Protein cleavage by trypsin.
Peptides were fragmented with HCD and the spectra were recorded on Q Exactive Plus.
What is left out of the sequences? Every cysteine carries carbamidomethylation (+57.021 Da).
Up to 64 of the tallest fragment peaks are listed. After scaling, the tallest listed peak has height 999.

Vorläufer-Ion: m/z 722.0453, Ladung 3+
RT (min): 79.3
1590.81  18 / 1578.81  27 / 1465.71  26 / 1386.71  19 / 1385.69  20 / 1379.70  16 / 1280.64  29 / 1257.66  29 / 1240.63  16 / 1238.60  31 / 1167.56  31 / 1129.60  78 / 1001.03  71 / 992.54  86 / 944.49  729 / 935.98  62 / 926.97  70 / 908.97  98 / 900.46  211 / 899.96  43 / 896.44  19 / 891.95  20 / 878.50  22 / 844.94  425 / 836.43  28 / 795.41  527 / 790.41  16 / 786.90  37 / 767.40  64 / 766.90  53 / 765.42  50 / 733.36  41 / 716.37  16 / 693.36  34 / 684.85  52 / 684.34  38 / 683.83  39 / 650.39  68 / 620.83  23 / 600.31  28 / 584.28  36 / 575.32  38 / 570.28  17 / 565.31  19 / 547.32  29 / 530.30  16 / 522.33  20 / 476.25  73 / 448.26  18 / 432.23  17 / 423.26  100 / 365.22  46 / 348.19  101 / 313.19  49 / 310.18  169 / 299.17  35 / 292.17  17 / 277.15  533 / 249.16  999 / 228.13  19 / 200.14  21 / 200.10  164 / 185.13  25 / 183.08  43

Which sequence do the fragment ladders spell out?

Given a precursor m/z of 722.0453 and a charge of 3+, the neutral mass equals 2163.114 Da.

The y-ion series, read from the C-terminus, with a start of 19.018 (water plus a proton):
y2 310.18: +291.16 = possibly K + Y (order not shown)
y3 423.26: +113.08 = L/I
y4 522.33: +99.07 = V
y5 650.39: +128.06 = Q
y6 765.42: +115.03 = D
y7 878.50: +113.08 = L/I
y8 992.54: +114.04 = N
y9 1129.60: +137.06 = H
y10 1257.66: +128.06 = Q
Gap between the last y ion and the whole peptide (MH+): 906.46 = an unassigned stretch

From the N-terminus, the b series, with one proton (1.007) as its origin:
b2 277.15: +276.14 = possibly L/I + Y (order not shown)
b3 348.19: +71.04 = A
b4 476.25: +128.06 = Q
b5 575.32: +99.07 = V

From b 575.32, y 1257.66 and the neutral mass: 332.15 = an unassigned stretch

Partial sequence: <gap 276.14>AQV<gap 332.15>QHNLDQVL<gap 291.16>. Read L as L or I.

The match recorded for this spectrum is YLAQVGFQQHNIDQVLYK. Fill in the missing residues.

276.14: YL, 276.147 by calculation
332.15: GFQ, 332.148 by calculation
291.16: YK, 291.158 by calculation
Peptide mass: 2163.111 Da (calculated).

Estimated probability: 99%
Fragment ions:
185.13: int(LA)
200.10: int(AQ)
200.14: int(QV-28)
228.13: int(QV)
249.16: a2
277.15: b2
292.17: y2-18
299.17: int(AQV)
310.18: y2
313.19: int(LAQ)
348.19: b3
423.26: y3
432.23: int(QVGF)
448.26: a4
476.25: b4
522.33: y4
547.32: a5
565.31: y9^2
575.32: b5
620.83: y10-17^2
650.39: y5
684.85: y11-17^2
693.36: y11^2
716.37: parent-17^3
765.42: y6
766.90: y12^2
767.40: y12^2+i
786.90: y13-17^2
795.41: y13^2
836.43: y14-17^2
844.94: y14^2
878.50: y7
899.96: y15-18^2
900.46: y15-17^2
908.97: y15^2
935.98: y16-17^2
944.49: y16^2
992.54: y8
1001.03: y17^2
1129.60: y9
1240.63: y10-17
1257.66: y10